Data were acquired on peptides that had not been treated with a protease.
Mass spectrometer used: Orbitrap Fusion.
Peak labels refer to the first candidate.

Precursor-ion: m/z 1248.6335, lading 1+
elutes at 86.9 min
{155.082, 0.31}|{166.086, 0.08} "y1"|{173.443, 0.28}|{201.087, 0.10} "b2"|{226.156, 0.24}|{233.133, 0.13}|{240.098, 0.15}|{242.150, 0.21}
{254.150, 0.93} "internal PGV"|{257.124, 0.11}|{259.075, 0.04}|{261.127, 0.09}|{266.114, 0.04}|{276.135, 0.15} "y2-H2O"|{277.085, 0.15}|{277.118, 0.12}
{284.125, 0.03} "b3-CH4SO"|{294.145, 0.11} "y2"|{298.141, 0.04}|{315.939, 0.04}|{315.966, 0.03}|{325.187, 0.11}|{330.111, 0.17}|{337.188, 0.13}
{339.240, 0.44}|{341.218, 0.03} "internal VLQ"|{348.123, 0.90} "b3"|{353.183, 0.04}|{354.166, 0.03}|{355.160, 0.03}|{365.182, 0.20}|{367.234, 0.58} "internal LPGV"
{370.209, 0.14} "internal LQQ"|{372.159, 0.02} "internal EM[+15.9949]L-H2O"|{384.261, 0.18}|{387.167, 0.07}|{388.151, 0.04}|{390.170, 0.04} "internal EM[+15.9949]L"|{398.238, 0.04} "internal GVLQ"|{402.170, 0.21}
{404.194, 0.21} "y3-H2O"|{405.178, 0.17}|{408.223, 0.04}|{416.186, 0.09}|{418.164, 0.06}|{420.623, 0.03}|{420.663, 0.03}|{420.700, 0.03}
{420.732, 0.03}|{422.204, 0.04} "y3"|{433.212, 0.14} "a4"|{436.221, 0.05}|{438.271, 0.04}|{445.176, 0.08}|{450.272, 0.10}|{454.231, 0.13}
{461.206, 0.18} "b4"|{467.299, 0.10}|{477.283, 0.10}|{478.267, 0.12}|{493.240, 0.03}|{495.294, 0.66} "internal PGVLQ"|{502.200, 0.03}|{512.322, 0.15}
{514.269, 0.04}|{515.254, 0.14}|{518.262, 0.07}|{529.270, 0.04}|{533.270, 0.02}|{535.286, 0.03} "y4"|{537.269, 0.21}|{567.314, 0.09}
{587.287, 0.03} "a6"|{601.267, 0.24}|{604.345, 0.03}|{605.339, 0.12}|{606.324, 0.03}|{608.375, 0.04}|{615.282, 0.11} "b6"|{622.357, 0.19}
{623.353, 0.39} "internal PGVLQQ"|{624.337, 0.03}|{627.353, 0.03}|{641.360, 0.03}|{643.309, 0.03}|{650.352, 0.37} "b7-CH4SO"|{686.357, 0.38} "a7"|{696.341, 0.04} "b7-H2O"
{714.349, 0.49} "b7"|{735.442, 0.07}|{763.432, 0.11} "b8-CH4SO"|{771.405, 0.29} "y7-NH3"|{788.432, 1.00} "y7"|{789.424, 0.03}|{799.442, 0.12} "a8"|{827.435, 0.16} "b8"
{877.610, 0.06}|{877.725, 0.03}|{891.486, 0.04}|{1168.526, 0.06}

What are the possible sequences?
AEM[+15.9949]LPGVLQQF
Reliability: near certain

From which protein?
Protein NDRG1 (NDRG1, Q92597), residues 119 to 129.

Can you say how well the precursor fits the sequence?
The m/z should be 1248.6293 in theory, so the error is +3.4 ppm.

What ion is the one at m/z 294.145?
Identity of m/z 294.145: y2 - the last 2 residues (QF), charge 1+.